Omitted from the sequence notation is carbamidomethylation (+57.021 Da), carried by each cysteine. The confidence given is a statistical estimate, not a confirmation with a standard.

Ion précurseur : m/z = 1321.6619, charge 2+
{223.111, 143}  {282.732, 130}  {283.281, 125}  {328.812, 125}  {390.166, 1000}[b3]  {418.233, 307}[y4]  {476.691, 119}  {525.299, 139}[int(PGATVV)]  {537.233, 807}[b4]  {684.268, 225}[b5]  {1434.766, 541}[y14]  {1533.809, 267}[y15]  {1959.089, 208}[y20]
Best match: (ac)-AFEFM(ox)PGATVVGISYNNGVVLAAEK
Estimated confidence: probable, 90%
Alternatives: nothing close
Protein: Proteasome subunit beta (psmB1, A0A060HGL0)
Precursor neutral mass: 2641.309 Da
Order not shown by the fragments: A1-E3, P6-V10, G12-L21, A22-K25

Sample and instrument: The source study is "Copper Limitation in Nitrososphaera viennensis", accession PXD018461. Origin (species): Nitrososphaera viennensis EN76. Sample details: strain: EN76; material: cells; treatment: copper limitation (TETA chelator); time: 13 days; extract: TRIzol protein extract. Digestion enzyme: trypsin. Instrument: Q Exactive Plus. Charge deconvolution was applied to those fragments whose charge was readable.